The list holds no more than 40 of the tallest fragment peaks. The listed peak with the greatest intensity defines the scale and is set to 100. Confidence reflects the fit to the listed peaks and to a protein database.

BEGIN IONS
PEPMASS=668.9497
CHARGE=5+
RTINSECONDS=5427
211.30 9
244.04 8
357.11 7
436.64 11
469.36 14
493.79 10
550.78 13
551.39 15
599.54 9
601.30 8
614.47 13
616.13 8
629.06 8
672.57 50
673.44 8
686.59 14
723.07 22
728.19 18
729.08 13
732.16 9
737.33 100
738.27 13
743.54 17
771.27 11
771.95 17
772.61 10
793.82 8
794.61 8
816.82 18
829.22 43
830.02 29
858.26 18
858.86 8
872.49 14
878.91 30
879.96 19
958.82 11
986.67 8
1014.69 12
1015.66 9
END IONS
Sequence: VQEHQHILDENEIVDGIDELGVLLYGHKK
ID confidence: 99%
Modifications: none; Chemical formula: C148H234N40O48; Calculated monoisotopic mass: 3339.7099 Da; Intensity explained: 49%; Bond coverage: 11 of 28; Neutral mass: 3339.712 Da
Annotated peaks: {"357.11": "b3", "469.36": "y4", "550.78": "b9^2", "614.47": "y5-18", "629.06": "y11^2", "672.57": "b11^2", "686.59": "y12^2", "737.33": "b12^2", "829.22": "y15^2", "872.49": "b7", "878.91": "y16^2", "1014.69": "y9", "1015.66": "y9+i"}

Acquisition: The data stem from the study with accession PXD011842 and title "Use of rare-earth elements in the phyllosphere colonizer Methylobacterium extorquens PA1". Species: Methylorubrum extorquens PA1. Recorded for this sample: strain: PA1; material: bacterial cells. The sample was digested using trypsin. Acquired on Orbitrap Fusion with HCD. The fragment scans are low resolution (about ±0.5 m/z).